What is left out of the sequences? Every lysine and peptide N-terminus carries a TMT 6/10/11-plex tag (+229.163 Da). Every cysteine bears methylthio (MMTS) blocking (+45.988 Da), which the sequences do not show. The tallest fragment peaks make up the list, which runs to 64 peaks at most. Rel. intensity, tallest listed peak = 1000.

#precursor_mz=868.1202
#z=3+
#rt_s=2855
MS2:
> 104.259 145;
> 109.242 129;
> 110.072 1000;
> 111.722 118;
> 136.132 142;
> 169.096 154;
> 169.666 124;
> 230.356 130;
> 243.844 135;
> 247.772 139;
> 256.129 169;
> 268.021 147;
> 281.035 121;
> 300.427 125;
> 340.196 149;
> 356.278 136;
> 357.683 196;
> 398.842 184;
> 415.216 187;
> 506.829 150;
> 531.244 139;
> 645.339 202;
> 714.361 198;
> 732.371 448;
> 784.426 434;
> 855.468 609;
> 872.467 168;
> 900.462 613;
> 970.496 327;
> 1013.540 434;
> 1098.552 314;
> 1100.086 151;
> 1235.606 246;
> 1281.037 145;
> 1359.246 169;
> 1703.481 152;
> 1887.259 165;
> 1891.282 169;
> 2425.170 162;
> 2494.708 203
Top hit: GTQESPALPSAVHQDAPVTSGPAR
Certainty: 0.90
Not ruled out: -
Formula: C108[13C]4H181N32[15N]O38 | Theoretical neutral mass: 2601.3350 Da | Intensity explained: 58%
Matched peaks:
784.426,y8
855.468,y9
970.496,y10
1098.552,y11
1235.606,y12
645.339,b4
732.371,b5
900.462,b7
1013.540,b8
714.361,b5-18
872.467,a7
169.096,internal-PA
256.129,internal-SPA
110.072,immonium H

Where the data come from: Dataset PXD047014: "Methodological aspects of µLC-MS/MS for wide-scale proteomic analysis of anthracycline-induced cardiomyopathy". Sample origin: Oryctolagus cuniculus. The sample: strain: New Zealand White; material: left ventricular myocardium; tmt channels: daunorubicin-treated and saline control, 3 animals each. The enzyme used for digestion was trypsin. Instrument: Q Exactive; fragmentation: HCD.